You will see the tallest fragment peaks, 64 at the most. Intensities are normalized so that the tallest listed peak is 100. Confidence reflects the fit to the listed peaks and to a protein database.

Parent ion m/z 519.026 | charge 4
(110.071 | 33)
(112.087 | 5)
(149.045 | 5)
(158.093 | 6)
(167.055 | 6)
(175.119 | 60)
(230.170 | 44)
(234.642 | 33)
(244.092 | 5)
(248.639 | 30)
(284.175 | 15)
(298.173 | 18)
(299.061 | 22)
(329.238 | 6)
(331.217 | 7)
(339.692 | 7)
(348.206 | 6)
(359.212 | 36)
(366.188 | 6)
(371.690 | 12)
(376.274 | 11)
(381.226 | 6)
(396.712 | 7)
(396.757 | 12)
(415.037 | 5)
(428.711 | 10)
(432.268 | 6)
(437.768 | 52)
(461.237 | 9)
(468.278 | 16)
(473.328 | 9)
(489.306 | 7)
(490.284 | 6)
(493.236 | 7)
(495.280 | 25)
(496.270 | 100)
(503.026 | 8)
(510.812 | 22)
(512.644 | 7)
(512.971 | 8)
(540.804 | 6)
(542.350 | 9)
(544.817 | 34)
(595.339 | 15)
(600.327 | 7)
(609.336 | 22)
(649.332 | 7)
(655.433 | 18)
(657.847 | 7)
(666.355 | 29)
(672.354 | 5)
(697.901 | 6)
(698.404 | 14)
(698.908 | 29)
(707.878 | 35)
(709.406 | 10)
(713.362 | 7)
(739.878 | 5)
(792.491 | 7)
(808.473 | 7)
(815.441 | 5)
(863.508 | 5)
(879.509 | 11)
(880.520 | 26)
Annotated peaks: y1+ = 175.119 | y4++ = 381.226 | y5++ = 437.768 | y6++ = 495.280 | y7++ = 544.817 | y8++ = 609.336 | y9++ = 666.355 | y10++ = 739.878 | b1+ = 359.212 | b2+ = 496.270 | b2++ = 248.639 | b3+ = 595.339 | b3++ = 298.173 | b4++ = 371.690 | b5++ = 428.711 | b6++ = 493.236 | y1-NH3+ = 158.093 | y8-H2O++ = 600.327 | y9-NH3++ = 657.847 | y10-CH4SO++ = 707.878 | a1+ = 331.217 | a2+ = 468.278 | precursor-CH4SO++++ = 503.026 | NE internal = 244.092 | immonium H = 110.071 | immonium R-NH3 = 112.087 | cleaved tag = 230.170
Best hit: [TMT6plex]-EHVM[Oxidation]NEVDINK[TMT6plex]DR
Probability correct: 99%
Modified residues: a TMT 6/10/11-plex tag on the N-terminus, oxidation on M4 and a TMT 6/10/11-plex tag on K11 | Matched intensity: 62% | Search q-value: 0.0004

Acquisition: The specimen is from Gallus gallus. Recorded for this sample: strain: specific-pathogen-free chicken; material: bursa of Fabricius; fraction: 5. Proteins were cut into peptides with trypsin. Mass spectrometer: Q Exactive Plus. Fragmentation method: HCD.